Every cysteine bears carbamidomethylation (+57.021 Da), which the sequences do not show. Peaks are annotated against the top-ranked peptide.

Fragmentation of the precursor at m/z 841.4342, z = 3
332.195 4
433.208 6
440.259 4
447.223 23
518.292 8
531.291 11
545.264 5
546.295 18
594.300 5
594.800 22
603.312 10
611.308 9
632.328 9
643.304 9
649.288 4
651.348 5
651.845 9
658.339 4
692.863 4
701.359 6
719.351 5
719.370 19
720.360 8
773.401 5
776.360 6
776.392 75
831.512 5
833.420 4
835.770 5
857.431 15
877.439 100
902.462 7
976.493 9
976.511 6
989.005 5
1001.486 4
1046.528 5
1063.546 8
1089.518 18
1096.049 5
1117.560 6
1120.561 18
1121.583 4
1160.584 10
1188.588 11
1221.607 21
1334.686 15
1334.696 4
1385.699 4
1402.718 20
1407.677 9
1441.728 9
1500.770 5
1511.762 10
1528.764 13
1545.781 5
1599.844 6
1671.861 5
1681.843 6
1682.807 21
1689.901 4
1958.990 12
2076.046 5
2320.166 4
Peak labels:
- 531.291: y4+
- 632.328: y5+
- 719.370: y6+
- 776.392: y7+
- 877.439: y8+
- 976.511: y9+
- 1063.546: y10+
- 1120.561: y11+
- 1221.607: y12+
- 611.308: y12++
- 1334.686: y13+
- 1689.901: y16+
- 989.005: y19++
- 2076.046: y20+
- 1096.049: y21++
- 332.195: b3+
- 447.223: b4+
- 546.295: b5+
- 603.312: b6+
- 833.420: b8+
- 1089.518: b10+
- 1188.588: b11+
- 1402.718: b13+
- 701.359: y6-H2O+
- 1046.528: y10-NH3+
- 1671.861: y16-H2O+
- 1958.990: y19-H2O+
- 2320.166: y22-H2O+
- 1160.584: y22-H2O++
- 1385.699: b13-NH3+
- 1441.728: b14-H2O+
- 1528.764: b15-H2O+
- 835.770: p-NH3+++
Plausible peptides:
1. ALFDVGTEQQVLTGSVTGSTDQLR | 99%
Chemical formula: C107H176N30O40
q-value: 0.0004
Measured neutral mass: 2521.281 Da
Specificity: one end was not made by the enzyme
Stretches of unproven order: A1-F3, T7-E8, D21-R24

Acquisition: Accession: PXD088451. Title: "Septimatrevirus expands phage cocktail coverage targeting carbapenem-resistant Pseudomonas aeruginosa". Proteins extracted in SDT buffer at 95°C, FASP digestion with trypsin, peptides extracted with formic acid/acetonitrile into PEG-preloaded vials; nanoLC (RSLC, 2-column, 108 min) DDA on timsTOF HT. Digestion enzyme: trypsin. The data come from timsTOF HT.